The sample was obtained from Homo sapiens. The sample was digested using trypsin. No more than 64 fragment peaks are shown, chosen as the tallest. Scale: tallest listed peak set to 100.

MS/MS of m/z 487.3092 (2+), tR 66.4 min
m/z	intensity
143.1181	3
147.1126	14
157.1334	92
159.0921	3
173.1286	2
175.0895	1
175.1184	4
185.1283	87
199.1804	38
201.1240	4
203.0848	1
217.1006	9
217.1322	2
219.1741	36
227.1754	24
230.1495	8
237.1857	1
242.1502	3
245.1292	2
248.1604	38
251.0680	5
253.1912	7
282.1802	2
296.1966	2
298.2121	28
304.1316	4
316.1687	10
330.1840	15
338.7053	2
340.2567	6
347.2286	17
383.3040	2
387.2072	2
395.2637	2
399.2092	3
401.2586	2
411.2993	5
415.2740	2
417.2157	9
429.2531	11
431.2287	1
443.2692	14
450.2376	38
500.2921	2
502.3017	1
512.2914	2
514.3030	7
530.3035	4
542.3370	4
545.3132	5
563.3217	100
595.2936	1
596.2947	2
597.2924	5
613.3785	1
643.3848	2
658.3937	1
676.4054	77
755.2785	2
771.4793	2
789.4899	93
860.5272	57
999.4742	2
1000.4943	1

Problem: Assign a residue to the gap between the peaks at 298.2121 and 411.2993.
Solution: Peak-to-peak difference 113.0872; matches leucine or isoleucine (L/I), residue mass 113.0841.

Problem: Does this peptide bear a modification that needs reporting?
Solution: Negative.

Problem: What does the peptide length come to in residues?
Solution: 9 amino acid residues.

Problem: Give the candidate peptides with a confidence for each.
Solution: LALILCVTK
Est. probability: 99%

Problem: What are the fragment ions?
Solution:
* 147.11 = y1 +K
* 248.16 = y2 +T
* 347.23 = y3 +V
* 450.24 = y4 +C
* 563.32 = y5 +L
* 676.41 = y6 +I
* 338.71 = y6^2+
* 789.49 = y7 +L
* 860.53 = y8 +A
* 185.13 = b2 +LA
* 298.21 = b3 +L
* 411.30 = b4 +I
* 230.15 = y2-18
* 545.31 = y5-18
* 658.39 = y6-18
* 771.48 = y7-18
* 157.13 = a2
* 383.30 = a4
* 173.13 = int. VT-28
* 175.09 = int. CV-28
* 199.18 = int. LI-28
* 201.12 = int. VT
* 203.08 = int. CV
* 217.10 = int. LC
* 227.18 = int. LI
* 304.13 = int. CVT
* 316.17 = int. LCV
* 330.18 = int. ILC
* 340.26 = int. LIL
* 417.22 = int. LCVT
* 429.25 = int. ILCV
* 443.27 = int. LILC

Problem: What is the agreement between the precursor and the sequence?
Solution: The deviation from the calculated m/z of 487.3094 is -0.3 ppm.

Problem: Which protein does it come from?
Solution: Caspase-14 (CASP14, P31944), residues 19 to 27.

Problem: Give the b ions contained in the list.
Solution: b2, b3 and b4.